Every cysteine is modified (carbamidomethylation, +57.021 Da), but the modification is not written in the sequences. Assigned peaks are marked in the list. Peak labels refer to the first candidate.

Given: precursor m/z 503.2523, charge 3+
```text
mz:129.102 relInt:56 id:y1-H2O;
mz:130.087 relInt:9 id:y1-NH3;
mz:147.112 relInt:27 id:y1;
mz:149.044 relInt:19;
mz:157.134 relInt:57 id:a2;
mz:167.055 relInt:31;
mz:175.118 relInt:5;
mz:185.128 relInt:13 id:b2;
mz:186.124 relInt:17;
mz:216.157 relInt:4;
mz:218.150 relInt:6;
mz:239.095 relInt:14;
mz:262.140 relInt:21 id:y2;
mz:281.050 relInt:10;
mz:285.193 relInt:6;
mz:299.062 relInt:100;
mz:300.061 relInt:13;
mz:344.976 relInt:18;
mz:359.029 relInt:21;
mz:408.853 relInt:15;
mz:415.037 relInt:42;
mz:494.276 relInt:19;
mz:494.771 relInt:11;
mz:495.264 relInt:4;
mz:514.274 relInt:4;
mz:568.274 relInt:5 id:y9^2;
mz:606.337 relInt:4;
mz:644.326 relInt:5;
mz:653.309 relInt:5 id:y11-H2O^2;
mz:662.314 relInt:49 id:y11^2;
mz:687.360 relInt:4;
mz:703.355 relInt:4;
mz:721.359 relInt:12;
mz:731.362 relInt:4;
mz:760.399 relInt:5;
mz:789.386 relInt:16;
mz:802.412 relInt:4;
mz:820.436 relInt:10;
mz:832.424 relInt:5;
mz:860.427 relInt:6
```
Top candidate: ALSTCKDQVKDDK - good, 90%
Modifications: only the fixed ones
Formula: C61H106N18O24S
Calculated mass: 1506.7348 Da
Bonds covered: 4 of 12
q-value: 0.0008
Source protein: Putative odorant binding protein 9 (OBP09, G8B1L4)
Position in protein: 99-111
Organism: Nasonia vitripennis
Order not shown by the fragments: A1-L2, S3-T4, C5-D11

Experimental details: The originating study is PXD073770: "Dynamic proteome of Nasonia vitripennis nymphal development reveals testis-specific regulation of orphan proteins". The specimen is from Nasonia vitripennis. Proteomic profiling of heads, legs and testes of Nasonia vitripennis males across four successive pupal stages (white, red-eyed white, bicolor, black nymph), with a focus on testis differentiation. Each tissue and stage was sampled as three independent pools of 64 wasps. The digestion used trypsin. Spectra from Q Exactive HF.